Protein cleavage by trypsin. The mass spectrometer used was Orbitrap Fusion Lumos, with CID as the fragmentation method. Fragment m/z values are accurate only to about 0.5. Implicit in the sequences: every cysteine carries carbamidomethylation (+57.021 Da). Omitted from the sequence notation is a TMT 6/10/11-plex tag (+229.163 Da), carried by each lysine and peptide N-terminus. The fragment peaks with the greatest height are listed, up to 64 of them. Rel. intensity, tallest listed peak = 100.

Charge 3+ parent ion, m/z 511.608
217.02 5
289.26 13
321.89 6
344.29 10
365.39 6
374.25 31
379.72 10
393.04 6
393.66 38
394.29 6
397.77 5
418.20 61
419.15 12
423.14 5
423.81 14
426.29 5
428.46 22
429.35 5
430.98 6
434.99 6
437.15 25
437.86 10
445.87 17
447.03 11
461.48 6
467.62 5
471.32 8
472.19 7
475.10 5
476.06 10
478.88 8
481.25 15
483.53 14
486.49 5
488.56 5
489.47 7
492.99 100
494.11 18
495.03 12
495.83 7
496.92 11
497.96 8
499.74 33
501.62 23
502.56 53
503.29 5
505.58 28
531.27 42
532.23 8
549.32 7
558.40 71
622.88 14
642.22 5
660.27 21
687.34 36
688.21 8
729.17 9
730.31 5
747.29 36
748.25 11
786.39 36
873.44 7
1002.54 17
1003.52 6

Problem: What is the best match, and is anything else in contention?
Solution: {"LQTDVSELENR": 0.99}

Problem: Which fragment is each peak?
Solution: 289.26: y2, 344.29: b4 2+, 374.25: y6 2+, 393.66: b5 2+, 418.20: y3, 419.15: y3 isotope, 423.81: y7 2+, 428.46: b6-H2O 2+, 437.15: b6 2+, 471.32: b2, 481.25: y8 2+, 492.99: b7-H2O 2+, 501.62: b7 2+, 505.58: precursor-H2O 3+, 531.27: y4, 532.23: y4 isotope, 549.32: b8-H2O 2+, 558.40: b8 2+, 622.88: b9 2+, 660.27: y5, 687.34: b4, 688.21: b4 isotope, 747.29: y6, 748.25: y6 isotope, 786.39: b5, 873.44: b6, 1002.54: b7, 1003.52: b7 isotope

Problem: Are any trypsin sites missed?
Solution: Missed sites: 0.

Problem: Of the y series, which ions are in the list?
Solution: y2, y3, y4, y5, y6, y7 and y8.

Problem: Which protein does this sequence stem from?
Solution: Leucine zipper transcription factor-like protein 1 (Lztfl1, Q562C6), residues 98 to 108.